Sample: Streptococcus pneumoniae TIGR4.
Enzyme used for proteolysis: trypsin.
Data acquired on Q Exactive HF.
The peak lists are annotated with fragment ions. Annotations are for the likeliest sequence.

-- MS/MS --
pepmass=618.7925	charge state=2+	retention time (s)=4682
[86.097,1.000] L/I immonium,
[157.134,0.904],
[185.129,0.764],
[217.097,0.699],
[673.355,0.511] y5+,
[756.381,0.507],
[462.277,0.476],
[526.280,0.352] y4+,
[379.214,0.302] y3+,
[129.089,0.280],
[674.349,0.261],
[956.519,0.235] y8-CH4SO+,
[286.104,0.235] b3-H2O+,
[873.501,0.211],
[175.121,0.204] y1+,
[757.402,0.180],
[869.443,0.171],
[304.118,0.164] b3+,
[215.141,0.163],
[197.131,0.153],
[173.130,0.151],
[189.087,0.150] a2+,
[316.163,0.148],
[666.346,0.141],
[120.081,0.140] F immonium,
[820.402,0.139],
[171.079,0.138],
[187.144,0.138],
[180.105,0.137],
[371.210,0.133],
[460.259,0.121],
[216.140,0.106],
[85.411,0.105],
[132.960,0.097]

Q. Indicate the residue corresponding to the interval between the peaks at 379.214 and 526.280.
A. Gap: 147.066 | Match: phenylalanine (F) | Residue mass: 147.068

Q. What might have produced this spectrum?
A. TDSLM[+15.9949]FFGFR
ID confidence: almost certain
Alternative assignments: none close

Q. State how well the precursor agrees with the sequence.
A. Error +4.8 ppm vs. calculated m/z 618.7895.

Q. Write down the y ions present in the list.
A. y1, y3, y4 and y5.